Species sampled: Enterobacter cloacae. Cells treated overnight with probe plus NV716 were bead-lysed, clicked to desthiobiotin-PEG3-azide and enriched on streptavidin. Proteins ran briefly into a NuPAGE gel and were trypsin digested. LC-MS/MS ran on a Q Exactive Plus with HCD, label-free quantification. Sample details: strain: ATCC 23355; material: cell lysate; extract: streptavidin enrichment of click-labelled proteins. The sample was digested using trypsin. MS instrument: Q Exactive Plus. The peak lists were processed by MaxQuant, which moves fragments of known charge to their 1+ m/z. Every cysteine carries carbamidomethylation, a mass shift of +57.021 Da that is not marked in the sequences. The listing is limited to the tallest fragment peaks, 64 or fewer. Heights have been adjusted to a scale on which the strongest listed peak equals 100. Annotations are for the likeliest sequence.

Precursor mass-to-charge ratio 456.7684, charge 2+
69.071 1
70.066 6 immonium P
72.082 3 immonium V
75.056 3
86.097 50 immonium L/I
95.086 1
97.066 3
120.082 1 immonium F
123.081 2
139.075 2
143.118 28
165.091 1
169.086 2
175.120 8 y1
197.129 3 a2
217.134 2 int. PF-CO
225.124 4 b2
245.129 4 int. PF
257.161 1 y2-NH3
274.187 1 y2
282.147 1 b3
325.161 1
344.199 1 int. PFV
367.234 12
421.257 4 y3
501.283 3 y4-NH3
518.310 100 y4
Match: (pyro)-QLGIPFVR - 99%
Calculated monoisotopic mass: 911.5229 Da; Error: -0.7 ppm; Intensity explained: 78%; Measured neutral mass: 911.522 Da; Residues whose order the peaks leave open: Q1-L2